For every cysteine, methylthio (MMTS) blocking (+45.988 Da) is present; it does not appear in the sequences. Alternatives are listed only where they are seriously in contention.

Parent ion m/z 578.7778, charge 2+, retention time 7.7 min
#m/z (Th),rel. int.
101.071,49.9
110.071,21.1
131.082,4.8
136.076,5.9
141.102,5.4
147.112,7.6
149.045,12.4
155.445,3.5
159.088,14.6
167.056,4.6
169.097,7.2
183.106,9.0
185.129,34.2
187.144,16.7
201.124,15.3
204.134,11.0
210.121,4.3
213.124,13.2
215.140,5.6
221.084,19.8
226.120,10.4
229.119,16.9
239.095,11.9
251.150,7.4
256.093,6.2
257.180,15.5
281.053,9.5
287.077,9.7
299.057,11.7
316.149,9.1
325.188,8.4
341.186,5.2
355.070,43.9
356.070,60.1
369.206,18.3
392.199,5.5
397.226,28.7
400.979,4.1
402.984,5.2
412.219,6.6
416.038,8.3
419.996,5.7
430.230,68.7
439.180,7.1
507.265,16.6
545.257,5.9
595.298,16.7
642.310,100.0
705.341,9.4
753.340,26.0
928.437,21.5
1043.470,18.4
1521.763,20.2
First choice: LDSAQPDPEGK
Reliability: secure, 99%
Monoisotopic mass: 1155.5408 Da | Mass error: +0.2 ppm | Intensity explained: 41% | Cleavages seen: 8 of 10 | Neutral mass: 1155.541 Da
Peak identities: [(642.31, "y6"), (430.23, "y4"), (101.07, "immonium Q"), (753.34, "y7-NH3"), (928.44, "y9"), (1043.47, "y10"), (229.12, "b2"), (201.12, "a2"), (204.13, "y2"), (316.15, "b3"), (147.11, "y1"), (439.18, "internal PDPE"), (412.22, "y4-H2O"), (545.26, "y5")]

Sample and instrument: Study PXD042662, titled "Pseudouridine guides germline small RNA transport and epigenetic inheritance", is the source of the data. The sample material stems from Arabidopsis thaliana. Sample details: extract: anti-GFP immunoprecipitation. Proteolysis: trypsin. Instrument of acquisition: Orbitrap Exploris 480.